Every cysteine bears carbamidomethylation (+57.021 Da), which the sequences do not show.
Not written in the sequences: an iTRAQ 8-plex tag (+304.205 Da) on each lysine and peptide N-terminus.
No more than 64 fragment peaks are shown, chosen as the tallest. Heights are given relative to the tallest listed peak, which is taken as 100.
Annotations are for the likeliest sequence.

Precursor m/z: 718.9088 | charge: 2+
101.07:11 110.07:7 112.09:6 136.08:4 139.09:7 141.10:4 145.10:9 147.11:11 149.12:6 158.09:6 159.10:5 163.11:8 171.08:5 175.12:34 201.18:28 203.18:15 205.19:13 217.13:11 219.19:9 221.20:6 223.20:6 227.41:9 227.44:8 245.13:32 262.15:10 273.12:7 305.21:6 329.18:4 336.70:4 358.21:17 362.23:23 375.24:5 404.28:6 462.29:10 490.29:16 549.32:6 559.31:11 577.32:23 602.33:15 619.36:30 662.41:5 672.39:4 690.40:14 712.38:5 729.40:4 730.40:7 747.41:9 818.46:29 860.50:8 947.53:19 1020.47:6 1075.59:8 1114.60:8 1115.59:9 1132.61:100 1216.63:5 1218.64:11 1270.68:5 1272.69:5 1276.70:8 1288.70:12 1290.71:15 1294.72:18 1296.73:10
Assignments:
| m/z | ion |
|---|---|
| 175.12 | y(1) |
| 262.15 | y(2) |
| 375.24 | y(3) |
| 619.36 | y(5) |
| 747.41 | y(6) |
| 860.50 | y(7) |
| 947.53 | y(8) |
| 1075.59 | y(9) |
| 362.23 | b(1) |
| 490.29 | b(2) |
| 577.32 | b(3) |
| 690.40 | b(4) |
| 818.46 | b(5) |
| 158.09 | y(1)-17 |
| 245.13 | y(2)-17 |
| 358.21 | y(3)-17 |
| 602.33 | y(5)-17 |
| 729.40 | y(6)-18 |
| 730.40 | y(6)-17 |
| 559.31 | b(3)-18 |
| 672.39 | b(4)-18 |
| 462.29 | a(2) |
| 549.32 | a(3) |
| 329.18 | int QSI |
| 101.07 | imm Q |
| 112.09 | imm R-17 |
Proposed peptide: GQSIQPFISR [0.99]
Elemental formula: C57[13C]7H105N18[15N]O18 | Monoisotopic mass: 1435.8090 Da | Precursor error: -4.2 ppm | Cleavages seen: 8 of 9 | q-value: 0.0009 | Organism: Capra hircus | Order taken from the database: P6-F7

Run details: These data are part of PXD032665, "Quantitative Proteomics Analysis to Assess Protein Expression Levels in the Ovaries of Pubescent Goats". Taxonomy: Capra hircus. Sample conditions: strain: Anhui white goat; material: ovary; itraq mix: prepubertal and pubertal ovaries. The proteins underwent trypsin digestion. Note that the instrument was Q Exactive HF.